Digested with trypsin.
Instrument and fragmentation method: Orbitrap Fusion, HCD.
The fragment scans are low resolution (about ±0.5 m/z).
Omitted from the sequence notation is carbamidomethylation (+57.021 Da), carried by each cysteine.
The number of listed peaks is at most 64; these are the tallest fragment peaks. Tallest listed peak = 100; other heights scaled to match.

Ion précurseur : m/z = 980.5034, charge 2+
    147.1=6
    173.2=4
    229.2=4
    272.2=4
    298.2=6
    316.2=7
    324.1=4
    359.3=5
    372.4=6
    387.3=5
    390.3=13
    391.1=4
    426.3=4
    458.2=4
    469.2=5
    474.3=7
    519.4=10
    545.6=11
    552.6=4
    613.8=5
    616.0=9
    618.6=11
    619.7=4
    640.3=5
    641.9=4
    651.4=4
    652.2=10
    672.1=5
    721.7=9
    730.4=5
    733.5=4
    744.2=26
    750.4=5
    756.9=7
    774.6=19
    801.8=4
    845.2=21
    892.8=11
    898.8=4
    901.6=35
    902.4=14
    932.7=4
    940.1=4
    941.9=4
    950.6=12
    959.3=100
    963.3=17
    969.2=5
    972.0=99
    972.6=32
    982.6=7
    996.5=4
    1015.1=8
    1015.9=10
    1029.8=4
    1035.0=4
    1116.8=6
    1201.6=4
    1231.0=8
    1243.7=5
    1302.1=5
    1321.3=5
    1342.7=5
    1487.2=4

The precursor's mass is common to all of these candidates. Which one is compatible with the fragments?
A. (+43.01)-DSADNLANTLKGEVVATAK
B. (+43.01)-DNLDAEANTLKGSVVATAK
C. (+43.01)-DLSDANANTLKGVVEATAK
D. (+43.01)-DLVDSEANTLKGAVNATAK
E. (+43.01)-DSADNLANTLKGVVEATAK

Option C. The number of matched b and y ions is 13 for A, 4 for B, 26 for C, 6 for D and 18 for E.

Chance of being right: 0.85
Peaks accounted for: 901.6: y18++ | 744.2: y15++ | 845.2: y17++ | 774.6: y8+ | 390.3: y4+ | 892.8: y18-H2O++ | 618.6: y6+ | 545.6: b5+ | 1015.9: y10+ | 519.4: y5+ | 616.0: y12++ | 721.7: b14++ | 1231.0: y12+ | 474.3: b4+ | 147.1: y1+ | 372.4: y4-H2O+ | 1116.8: y11+ | 730.4: b7+ | 1243.7: b12+ | 1342.7: b13+ | 359.3: b3+ | 801.8: y16++ | 391.1: y4+ isotope | 272.2: b2+ | 619.7: y6+ isotope